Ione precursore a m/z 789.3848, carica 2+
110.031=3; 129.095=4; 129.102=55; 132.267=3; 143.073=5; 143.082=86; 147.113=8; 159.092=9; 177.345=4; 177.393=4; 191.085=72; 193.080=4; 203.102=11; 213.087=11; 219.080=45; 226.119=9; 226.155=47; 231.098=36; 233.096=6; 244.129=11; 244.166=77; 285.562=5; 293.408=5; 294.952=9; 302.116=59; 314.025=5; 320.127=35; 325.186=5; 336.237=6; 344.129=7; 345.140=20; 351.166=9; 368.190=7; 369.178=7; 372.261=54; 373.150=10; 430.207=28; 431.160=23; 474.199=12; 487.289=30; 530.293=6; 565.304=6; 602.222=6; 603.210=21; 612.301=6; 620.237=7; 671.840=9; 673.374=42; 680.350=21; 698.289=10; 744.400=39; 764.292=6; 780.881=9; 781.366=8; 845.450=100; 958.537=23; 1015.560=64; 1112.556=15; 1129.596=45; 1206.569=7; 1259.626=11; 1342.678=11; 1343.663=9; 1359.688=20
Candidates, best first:
- SMTENGLTAWDKPK	0.99
Formula: C68H108N18O23S | Monoisotopic mass: 1576.7555 Da | Protein match: Thyroid hormone receptor beta (THRB, P10828) | Position in protein: 5-18 | Residues whose order the peaks leave open: S1-M2
Annotated peaks: 129.102 [y1-H2O+]; 147.113 [y1+]; 159.092 [Imm-W]; 191.085 [a2+]; 203.102 [int(TE-CO)]; 213.087 [int(TE-H2O)]; 219.080 [b2+]; 226.155 [y2-H2O+]; 231.098 [int(TE)]; 233.096 [int(MT)]; 244.129 [int(DK)]; 244.166 [y2+]; 302.116 [b3-H2O+]; 320.127 [b3+]; 345.140 [int(TEN)]; 372.261 [y3+]; 373.150 [int(AWD)]; 430.207 [int(WDK)]; 431.160 [b4-H2O+]; 474.199 [int(TAWD)]; 487.289 [y4+]; 565.304 [y10++]; 602.222 [b6-H2O+]; 603.210 [b6-NH3+]; 620.237 [b6+]; 671.840 [y12-NH3++]; 673.374 [y5+]; 680.350 [y12++]; 744.400 [y6+]; 780.881 [parent-NH3++]; 845.450 [y7+]; 958.537 [y8+]; 1015.560 [y9+]; 1129.596 [y10+]; 1342.678 [y12-NH3+]; 1359.688 [y12+]

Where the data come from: Sample source (organism): Homo sapiens. Frag. method: HCD.